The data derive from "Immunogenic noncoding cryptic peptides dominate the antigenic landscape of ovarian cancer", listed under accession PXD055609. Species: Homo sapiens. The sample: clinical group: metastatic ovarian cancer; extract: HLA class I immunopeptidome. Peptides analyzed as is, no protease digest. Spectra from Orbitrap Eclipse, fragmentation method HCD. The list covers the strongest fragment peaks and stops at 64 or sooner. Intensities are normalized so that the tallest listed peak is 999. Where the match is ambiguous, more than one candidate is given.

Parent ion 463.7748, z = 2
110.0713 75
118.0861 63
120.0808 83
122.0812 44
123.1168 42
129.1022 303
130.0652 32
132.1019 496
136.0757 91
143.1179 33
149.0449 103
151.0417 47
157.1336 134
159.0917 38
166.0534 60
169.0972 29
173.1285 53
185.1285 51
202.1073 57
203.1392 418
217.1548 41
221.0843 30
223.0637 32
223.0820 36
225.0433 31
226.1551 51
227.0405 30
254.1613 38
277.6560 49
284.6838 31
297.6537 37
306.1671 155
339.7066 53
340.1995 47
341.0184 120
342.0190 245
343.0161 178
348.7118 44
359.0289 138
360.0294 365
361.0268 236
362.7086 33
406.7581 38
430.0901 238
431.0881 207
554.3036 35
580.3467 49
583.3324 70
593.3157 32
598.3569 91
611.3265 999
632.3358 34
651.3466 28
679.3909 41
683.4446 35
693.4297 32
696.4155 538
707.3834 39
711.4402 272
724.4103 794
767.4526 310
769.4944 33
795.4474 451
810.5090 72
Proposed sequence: RPSVNGLAL
Est. probability: 99%
Mods: none; Explained intensity: 52%; Bonds covered: 5 of 8; Taxon: Homo sapiens
Fragment matches:
611.3265 → b6
724.4103 → b7
696.4155 → a7
132.1019 → y1
795.4474 → b8
203.1392 → y2
767.4526 → a8
306.1671 → b6^2
583.3324 → a6
185.1285 → y2-H2O
277.6560 → b5^2
707.3834 → b7-NH3
254.1613 → b2
297.6537 → b6-NH3^2
554.3036 → b5
362.7086 → b7^2
593.3157 → b6-H2O